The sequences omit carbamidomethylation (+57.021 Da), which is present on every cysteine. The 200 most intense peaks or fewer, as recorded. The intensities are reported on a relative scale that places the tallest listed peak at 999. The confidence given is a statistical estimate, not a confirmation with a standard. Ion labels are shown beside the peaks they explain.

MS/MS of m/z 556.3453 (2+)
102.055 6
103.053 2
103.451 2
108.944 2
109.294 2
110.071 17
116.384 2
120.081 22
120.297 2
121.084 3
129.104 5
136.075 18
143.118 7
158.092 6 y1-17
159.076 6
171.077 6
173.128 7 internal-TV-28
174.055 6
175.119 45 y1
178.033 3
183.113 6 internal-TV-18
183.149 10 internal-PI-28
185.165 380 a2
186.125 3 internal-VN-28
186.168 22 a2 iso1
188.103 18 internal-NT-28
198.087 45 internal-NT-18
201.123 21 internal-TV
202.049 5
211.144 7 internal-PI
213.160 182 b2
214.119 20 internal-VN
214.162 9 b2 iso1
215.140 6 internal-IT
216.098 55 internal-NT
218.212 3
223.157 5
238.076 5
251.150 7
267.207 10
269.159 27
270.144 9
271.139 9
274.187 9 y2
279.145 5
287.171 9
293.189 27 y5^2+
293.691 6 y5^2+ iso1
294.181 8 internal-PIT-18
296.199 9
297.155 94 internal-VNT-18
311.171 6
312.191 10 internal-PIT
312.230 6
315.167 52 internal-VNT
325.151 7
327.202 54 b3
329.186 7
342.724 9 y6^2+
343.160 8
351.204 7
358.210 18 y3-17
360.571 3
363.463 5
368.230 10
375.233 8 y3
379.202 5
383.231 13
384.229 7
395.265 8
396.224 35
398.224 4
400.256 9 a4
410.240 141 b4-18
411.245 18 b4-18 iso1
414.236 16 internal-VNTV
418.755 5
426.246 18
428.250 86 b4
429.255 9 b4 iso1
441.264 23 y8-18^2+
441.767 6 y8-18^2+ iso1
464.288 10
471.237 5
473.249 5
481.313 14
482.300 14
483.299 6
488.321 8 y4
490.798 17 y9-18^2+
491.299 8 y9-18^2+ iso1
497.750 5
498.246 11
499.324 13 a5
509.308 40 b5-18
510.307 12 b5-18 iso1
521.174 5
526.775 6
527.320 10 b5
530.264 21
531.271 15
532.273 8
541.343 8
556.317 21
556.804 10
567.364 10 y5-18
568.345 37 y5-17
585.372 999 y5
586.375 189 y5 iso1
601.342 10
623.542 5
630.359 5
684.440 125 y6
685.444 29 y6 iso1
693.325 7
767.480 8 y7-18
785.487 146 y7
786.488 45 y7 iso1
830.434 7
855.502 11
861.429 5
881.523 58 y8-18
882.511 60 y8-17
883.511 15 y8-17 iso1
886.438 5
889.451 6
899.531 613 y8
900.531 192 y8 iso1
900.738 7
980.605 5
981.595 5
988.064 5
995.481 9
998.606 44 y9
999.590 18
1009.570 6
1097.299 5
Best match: IVNTVPITVR
Match confidence: very high, 99%
Close rivals: none in contention
PTMs: none; Formula: C50H90N14O14; Mass error: -0.0 ppm; Intensity explained: 86%; Stretches of unproven order: none

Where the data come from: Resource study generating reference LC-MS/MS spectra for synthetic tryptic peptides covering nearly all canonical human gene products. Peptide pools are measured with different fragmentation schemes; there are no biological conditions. The sample: run type: standard. Which fragmentation method? HCD. Origin: chemical peptide synthesis.